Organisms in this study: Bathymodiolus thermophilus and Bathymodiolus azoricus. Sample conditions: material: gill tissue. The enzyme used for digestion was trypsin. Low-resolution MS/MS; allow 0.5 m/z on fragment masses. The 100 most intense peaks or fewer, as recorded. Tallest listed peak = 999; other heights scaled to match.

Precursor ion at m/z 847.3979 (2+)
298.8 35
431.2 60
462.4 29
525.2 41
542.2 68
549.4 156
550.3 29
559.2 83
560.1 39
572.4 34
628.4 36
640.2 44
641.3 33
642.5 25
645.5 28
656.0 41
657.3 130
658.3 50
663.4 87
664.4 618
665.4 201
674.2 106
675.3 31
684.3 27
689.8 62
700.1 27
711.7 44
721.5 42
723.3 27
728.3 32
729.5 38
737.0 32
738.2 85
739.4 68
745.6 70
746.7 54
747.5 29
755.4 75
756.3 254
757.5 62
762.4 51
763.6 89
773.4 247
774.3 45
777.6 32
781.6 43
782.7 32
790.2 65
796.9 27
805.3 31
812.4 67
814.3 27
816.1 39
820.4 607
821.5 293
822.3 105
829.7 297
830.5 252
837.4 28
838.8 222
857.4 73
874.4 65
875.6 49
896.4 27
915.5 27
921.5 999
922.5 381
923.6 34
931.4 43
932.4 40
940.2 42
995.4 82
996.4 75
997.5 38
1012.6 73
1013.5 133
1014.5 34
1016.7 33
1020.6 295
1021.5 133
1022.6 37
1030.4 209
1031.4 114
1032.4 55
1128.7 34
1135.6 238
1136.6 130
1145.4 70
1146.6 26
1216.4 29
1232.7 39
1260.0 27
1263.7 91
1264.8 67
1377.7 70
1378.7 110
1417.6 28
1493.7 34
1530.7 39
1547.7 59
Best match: NSDNQDVTGVDSTTIK, very strong, 99%
PTMs: none
Elemental formula: C67H112N20O31
Calculated mass: 1692.7802 Da
Precursor error: +0.6 ppm
Share of listed intensity explained: 67%
Backbone bonds with an ion: 11 of 15
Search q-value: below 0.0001
Neutral mass: 1692.781 Da
Order not fixed by the main ion series: N1-D3, T13-I15
Peak identities: 431.2 b4, 462.4 y4, 542.2 b5-NH3, 549.4 y5, 550.3 y5 M+1, 559.2 b5, 560.1 b5 M+1, 657.3 b6-NH3, 658.3 b6-NH3 M+1, 664.4 y6, 665.4 y6 M+1, 674.2 b6, 675.3 b6 M+1, 755.4 b7-H2O, 756.3 b7-NH3, 757.5 b7-NH3 M+1, 763.6 y7, 773.4 b7, 774.3 b7 M+1, 820.4 y8, 821.5 y8 M+1, 857.4 b8-NH3, 874.4 b8, 921.5 y9, 922.5 y9 M+1, 931.4 b9, 1013.5 b10-NH3, 1014.5 b10-NH3 M+1, 1020.6 y10, 1021.5 y10 M+1, 1030.4 b10, 1031.4 b10 M+1, 1135.6 y11, 1136.6 y11 M+1, 1145.4 b11, 1146.6 b11 M+1, 1232.7 b12, 1263.7 y12, 1264.8 y12 M+1, 1377.7 y13, 1417.6 b14-NH3, 1530.7 b15-NH3, 1547.7 b15